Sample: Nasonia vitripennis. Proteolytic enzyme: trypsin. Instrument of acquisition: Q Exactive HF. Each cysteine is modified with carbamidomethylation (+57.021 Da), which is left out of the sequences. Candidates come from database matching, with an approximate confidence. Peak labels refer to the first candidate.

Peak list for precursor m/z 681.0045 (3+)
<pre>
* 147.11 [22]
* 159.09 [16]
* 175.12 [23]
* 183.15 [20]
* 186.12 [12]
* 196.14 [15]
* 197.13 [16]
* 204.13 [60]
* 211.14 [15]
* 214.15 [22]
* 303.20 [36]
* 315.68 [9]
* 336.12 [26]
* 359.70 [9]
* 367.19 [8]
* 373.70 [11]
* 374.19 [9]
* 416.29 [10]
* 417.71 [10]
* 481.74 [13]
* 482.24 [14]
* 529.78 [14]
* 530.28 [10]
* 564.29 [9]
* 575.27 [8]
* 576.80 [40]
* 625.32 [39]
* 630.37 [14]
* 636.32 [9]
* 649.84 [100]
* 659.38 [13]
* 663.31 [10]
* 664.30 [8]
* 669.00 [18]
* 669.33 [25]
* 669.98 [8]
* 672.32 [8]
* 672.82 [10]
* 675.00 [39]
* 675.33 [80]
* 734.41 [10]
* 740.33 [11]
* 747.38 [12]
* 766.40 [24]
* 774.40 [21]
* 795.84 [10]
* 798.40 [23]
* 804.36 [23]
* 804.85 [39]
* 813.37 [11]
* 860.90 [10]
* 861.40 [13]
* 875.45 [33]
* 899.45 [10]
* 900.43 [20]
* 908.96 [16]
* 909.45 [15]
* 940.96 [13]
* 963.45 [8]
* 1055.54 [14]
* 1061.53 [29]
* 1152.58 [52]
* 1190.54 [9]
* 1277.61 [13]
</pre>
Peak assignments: 147.11 -> y1 +K; 204.13 -> y2 +G; 303.20 -> y3 +V; 416.29 -> y4 +I; 659.38 -> y6 +NE; 774.40 -> y7 +D; 875.45 -> y8 +T; 1061.53 -> y9 +W; 1277.61 -> y11 +SE; 900.43 -> y15^2+; 813.37 -> b13^2+; 186.12 -> y2-H2O; 747.38 -> b6-NH3; 373.70 -> b6-H2O^2+; 374.19 -> b6-NH3^2+; 417.71 -> b7-NH3^2+; 963.45 -> b8-NH3; 481.74 -> b8-H2O^2+; 482.24 -> b8-NH3^2+; 575.27 -> b9-NH3^2+; 740.33 -> b12-NH3^2+; 804.36 -> b13-H2O^2+; 804.85 -> b13-NH3^2+; 860.90 -> b14-H2O^2+; 861.40 -> b14-NH3^2+; 214.15 -> a2; 675.00 -> prec-H2O^3+; 675.33 -> prec-NH3^3+; 159.09 -> Imm-W
Peptide candidates:
  QIKEQHSEWTDNEIVGK (confidence 99%)
Modified residues: none
Chemical formula: C88H137N25O31
Monoisotopic mass: 2039.9912 Da
Precursor mass error: +0.2 ppm
Share of listed intensity explained: 48%
Order not shown by the fragments: Q1-I2, K3-H6, S7-E8, N12-E13